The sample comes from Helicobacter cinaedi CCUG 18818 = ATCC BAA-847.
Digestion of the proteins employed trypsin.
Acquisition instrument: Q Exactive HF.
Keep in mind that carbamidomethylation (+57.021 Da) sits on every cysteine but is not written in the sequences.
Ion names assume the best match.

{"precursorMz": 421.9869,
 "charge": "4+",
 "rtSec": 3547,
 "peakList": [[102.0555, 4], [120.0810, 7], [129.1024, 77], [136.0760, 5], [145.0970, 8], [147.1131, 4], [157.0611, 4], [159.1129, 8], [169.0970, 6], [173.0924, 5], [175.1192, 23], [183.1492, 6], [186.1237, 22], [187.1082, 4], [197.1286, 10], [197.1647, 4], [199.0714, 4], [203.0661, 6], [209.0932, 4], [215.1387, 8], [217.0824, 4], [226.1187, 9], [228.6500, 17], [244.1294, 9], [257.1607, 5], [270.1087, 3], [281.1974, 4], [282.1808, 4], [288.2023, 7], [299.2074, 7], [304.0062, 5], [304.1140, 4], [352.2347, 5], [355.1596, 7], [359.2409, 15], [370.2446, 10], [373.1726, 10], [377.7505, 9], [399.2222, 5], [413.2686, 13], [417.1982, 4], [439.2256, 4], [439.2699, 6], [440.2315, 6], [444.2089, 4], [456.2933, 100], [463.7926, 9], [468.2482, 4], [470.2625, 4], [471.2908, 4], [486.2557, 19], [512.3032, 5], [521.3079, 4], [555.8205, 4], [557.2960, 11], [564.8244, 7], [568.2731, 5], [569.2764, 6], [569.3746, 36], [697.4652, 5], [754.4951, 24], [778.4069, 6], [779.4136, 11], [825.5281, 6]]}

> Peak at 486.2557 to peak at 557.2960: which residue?
Gap of 71.0403 observed, consistent with residue mass 71.0371 for alanine (A).

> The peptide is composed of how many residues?
16 amino acid residues.

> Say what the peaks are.
Imm-E = 102.0555; TA-CO internal = 145.0970; PA internal = 169.0970; TA internal = 173.0924; y1 = 175.1192; GK internal = 186.1237; DT-H2O internal = 199.0714; SD internal = 203.0661; DT internal = 217.0824; b2-H2O = 226.1187; y4++ = 228.6500; b2 = 244.1294; AGK internal = 257.1607; LPA internal = 282.1808; y2 = 288.2023; GKL internal = 299.2074; SDT internal = 304.1140; b3-H2O = 355.1596; y3 = 359.2409; AGKL internal = 370.2446; b3 = 373.1726; y7++ = 377.7505; y8++ = 413.2686; y4-NH3 = 439.2699; y4 = 456.2933; y9++ = 463.7926; b4-H2O = 468.2482; b4 = 486.2557; y10-H2O++ = 512.3032; y10++ = 521.3079; y11-H2O++ = 555.8205; b5 = 557.2960; y11++ = 564.8244; y5 = 569.3746; y6 = 697.4652; y7 = 754.4951; y8 = 825.5281

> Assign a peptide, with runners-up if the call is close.
DKELASDTAGKLPAIR 0.99

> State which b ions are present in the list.
b2, b3, b4 and b5.

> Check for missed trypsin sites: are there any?
2 altogether: after K2 and K11.